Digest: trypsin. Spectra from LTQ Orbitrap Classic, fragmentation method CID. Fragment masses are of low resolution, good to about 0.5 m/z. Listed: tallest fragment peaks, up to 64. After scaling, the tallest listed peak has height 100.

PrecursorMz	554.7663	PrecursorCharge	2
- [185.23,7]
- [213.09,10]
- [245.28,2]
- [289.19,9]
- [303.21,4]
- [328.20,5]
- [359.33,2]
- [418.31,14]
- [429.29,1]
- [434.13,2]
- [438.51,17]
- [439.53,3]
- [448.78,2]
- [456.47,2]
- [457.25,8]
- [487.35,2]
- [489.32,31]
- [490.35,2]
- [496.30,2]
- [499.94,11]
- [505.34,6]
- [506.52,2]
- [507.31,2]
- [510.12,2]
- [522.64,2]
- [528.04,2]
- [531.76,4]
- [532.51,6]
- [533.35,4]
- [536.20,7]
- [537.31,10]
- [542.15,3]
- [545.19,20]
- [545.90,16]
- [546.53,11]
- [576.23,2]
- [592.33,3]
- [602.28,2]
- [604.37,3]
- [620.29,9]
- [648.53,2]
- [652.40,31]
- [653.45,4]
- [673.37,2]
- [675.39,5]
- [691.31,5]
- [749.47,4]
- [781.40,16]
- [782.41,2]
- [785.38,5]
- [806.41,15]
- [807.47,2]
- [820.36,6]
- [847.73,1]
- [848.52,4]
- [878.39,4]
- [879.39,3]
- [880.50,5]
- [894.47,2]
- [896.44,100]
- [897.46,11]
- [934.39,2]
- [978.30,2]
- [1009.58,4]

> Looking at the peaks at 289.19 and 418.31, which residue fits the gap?
The spacing of 129.12 matches glutamate (E), whose residue mass is 129.04.

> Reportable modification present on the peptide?
No, none to report.

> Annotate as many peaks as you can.
289.19: y2, 418.31: y3, 489.32: y4, 245.28: y4 2+, 652.40: y5, 781.40: y6, 896.44: y7, 1009.58: y8, 505.34: y8 2+, 213.09: b2, 328.20: b3, 457.25: b4, 620.29: b5, 691.31: b6, 820.36: b7, 878.39: y7-H2O, 602.28: b5-H2O, 673.37: b6-H2O, 185.23: a2, 592.33: a5, 545.90: precursor-H2O 2+, 490.35: y4 M+1, 653.45: y5 M+1, 782.41: y6 M+1, 897.46: y7 M+1

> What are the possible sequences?
VLDEYAENR [0.99]